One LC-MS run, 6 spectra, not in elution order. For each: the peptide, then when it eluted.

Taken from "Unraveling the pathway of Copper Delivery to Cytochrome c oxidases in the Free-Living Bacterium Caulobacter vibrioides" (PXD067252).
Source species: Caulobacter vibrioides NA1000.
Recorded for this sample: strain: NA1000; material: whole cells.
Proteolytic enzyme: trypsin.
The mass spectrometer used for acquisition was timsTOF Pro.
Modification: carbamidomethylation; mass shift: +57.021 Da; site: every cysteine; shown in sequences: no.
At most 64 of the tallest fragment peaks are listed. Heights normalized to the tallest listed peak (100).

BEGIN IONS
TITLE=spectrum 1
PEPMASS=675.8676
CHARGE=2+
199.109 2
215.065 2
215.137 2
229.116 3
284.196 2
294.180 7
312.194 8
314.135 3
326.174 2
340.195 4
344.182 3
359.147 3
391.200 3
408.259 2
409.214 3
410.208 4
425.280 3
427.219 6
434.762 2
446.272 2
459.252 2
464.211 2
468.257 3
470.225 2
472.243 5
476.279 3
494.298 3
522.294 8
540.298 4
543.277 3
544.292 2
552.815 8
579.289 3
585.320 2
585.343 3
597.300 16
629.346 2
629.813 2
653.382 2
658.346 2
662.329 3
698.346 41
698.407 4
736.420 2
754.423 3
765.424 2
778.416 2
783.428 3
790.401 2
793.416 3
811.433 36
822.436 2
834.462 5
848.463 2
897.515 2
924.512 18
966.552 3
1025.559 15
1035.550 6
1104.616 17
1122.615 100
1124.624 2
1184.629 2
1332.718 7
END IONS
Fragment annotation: 340.195: y3 +IAH, 468.257: y4 +Q, 597.300: y5 +E, 698.346: y6 +T, 811.433: y7 +L, 924.512: y8 +I, 1025.559: y9 +T, 1122.615: y10 +P, 229.116: b2 +DL, 326.174: b3 +P, 427.219: b4 +T, 540.298: b5 +I, 653.382: b6 +L, 754.423: b7 +T, 1124.624: b10 +EQI, 579.289: y5-H2O, 793.416: y7-H2O, 1104.616: y10-H2O, 552.815: y10-H2O^2, 409.214: b4-H2O, 522.294: b5-H2O, 736.420: b7-H2O, 199.109: internal-PT, 215.137: internal-TI, 294.180: internal-LPT-H2O, 312.194: internal-LPT, 344.182: internal-LTE, 472.243: internal-LTEQ
Proposed peptide: DLPTILTEQIAH (99%)
Eluted at 42.2 min

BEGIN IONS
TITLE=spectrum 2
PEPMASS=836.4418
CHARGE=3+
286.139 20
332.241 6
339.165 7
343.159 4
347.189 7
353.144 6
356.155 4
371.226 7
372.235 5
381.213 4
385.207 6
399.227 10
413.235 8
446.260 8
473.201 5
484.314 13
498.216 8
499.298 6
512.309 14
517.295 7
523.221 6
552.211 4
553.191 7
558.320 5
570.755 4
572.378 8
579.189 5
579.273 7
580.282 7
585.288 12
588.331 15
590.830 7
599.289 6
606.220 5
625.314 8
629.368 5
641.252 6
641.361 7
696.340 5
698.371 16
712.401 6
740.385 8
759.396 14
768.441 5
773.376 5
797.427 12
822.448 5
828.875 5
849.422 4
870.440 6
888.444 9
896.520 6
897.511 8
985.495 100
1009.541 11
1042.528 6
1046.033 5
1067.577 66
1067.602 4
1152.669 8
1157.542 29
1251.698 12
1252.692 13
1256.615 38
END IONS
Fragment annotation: 347.189: y3 +EAK, 446.260: y4 +V, 517.295: y5 +A, 588.331: y6 +A, 759.396: y8 +GN, 888.444: y9 +E, 985.495: y10 +P, 1042.528: y11 +G, 1157.542: y12 +N(deam), 579.273: y12^2, 1256.615: y13 +V, 286.139: b3 +VGE, 399.227: b4 +L, 512.309: b5 +I, 698.371: b7 +GE, 797.427: b8 +V, 896.520: b9 +V, 1067.577: b11 +NG, 1251.698: b13 +LA, 870.440: y9-H2O, 570.755: y12-NH3^2, 740.385: y16-H2O^2, 1046.033: y22-H2O^2, 381.213: b4-H2O, 371.226: a4, 484.314: a5, 343.159: internal-AVN(deam)G, 385.207: internal-GEVV, 1252.692: b13 13C
Proposed peptide: VGELIGEVVNGLAVN(deam)GPEGNAAVEAK (99%)
Eluted at 43.3 min

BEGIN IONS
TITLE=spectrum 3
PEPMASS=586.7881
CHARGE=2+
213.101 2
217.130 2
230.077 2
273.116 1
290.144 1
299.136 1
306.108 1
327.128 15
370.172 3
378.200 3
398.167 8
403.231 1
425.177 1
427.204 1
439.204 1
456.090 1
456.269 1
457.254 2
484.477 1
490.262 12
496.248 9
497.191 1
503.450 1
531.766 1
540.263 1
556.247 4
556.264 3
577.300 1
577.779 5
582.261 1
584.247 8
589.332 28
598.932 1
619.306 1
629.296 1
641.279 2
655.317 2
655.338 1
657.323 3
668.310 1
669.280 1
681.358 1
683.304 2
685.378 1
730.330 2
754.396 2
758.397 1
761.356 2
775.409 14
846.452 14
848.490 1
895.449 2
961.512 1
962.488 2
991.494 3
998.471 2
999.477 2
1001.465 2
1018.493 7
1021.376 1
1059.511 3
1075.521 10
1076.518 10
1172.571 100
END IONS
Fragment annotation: 290.144: y2 +DR, 403.231: y3 +I, 490.262: y4 +S, 589.332: y5 +V, 775.409: y6 +W, 846.452: y7 +A, 1018.493: y9 +GD, 1075.521: y10 +G, 327.128: b4, 398.167: b5 +A, 584.247: b6 +W, 683.304: b7 +V, 998.471: b10 +SID, 273.116: y2-NH3, 758.397: y6-NH3, 1001.465: y9-NH3, 299.136: a4, 370.172: a5, 655.317: a7, 577.779: precursor-H2O^2, 1172.571: precursor, 230.077: internal-GGD, 999.477: b10 13C, 1076.518: y10 13C
Proposed peptide: PGGDAWVSIDR (99%)
Eluted at 32.3 min

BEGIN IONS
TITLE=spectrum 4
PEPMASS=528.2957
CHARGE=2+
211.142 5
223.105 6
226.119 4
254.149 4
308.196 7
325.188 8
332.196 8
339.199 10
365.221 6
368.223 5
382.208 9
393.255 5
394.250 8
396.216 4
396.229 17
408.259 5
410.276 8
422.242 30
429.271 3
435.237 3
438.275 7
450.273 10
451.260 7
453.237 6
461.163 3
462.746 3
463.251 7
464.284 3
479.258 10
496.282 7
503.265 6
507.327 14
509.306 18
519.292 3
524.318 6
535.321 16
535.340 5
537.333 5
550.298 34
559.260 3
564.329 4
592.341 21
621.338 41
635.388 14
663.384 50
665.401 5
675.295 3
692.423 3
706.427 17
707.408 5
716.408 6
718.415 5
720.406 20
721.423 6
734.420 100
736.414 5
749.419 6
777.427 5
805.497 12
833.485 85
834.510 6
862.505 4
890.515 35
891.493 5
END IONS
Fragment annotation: 223.105: y2 +GF, 211.142: b2 +LP, 339.199: b4 +AG, 535.321: b6 +PV, 592.341: b7 +G, 663.384: b8 +A, 734.420: b9 +A, 833.485: b10 +V, 890.515: b11 +G, 716.408: b9-H2O, 507.327: a6, 635.388: a8, 862.505: a11, 519.292: precursor-H2O^2, 226.119: internal-PAG, 254.149: internal-GPV, 325.188: internal-AGPV, 479.258: internal-PAGPVG
Proposed peptide: LPAGPVGAAVGF (98%)
Eluted at 41.9 min

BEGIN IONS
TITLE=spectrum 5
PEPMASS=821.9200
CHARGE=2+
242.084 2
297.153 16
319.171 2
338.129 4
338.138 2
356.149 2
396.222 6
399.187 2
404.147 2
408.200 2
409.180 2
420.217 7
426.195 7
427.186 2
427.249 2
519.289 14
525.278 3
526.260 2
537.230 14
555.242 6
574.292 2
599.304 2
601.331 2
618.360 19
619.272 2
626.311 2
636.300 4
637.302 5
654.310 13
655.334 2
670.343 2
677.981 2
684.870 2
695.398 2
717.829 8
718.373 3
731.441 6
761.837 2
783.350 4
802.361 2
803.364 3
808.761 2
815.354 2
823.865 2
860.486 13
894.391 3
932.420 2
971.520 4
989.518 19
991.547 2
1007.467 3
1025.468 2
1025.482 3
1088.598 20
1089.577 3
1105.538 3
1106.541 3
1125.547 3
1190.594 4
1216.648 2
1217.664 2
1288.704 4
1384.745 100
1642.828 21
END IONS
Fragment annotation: 319.171: y3 +GSR, 420.217: y4 +T, 519.289: y5 +V, 618.360: y6 +V, 731.441: y7 +I, 860.486: y8 +E, 989.518: y9 +E, 1088.598: y10 +V, 1216.648: y11 +Q, 1384.745: y13 +PA, 356.149: b3 +EEP, 427.186: b4 +A, 555.242: b5 +Q, 654.310: b6 +V, 783.350: b7 +E, 1025.482: b9 +EI, 601.331: y6-NH3, 971.520: y9-H2O, 338.138: b3-H2O, 409.180: b4-H2O, 537.230: b5-H2O, 636.300: b6-H2O, 894.391: b8-H2O, 1007.467: b9-H2O, 1106.541: b10-H2O, 399.187: a4, 626.311: a6, 1642.828: precursor, 396.222: internal-PAQV
Proposed peptide: EEPAQVEEIVVTGSR (99%)
Eluted at 34.9 min

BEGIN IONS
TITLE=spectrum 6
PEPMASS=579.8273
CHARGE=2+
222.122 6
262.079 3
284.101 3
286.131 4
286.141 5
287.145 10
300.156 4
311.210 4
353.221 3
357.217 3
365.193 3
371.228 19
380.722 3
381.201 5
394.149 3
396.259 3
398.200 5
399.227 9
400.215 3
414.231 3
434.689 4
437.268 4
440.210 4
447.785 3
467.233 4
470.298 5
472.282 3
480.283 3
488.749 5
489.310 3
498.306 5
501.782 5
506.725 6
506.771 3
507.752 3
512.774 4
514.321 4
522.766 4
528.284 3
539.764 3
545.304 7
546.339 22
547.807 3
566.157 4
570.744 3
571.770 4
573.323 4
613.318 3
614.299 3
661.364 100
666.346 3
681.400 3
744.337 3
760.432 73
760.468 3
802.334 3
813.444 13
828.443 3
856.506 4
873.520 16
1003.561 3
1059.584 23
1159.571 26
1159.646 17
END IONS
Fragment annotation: 489.310: y4, 546.339: y5 +G, 661.364: y6 +N(deam), 760.432: y7 +V, 380.722: y7^2, 873.520: y8 +I, 437.268: y8^2, 501.782: y9^2 +E, 1059.584: y10 +G, 286.141: b3 +VGE, 399.227: b4 +I, 613.318: b6 +VN(deam), 472.282: y4-NH3, 480.283: b5-H2O, 371.228: a4, 300.156: internal-GEI
Proposed peptide: VGEIVN(deam)GSVKR (99%)
Eluted at 19.5 min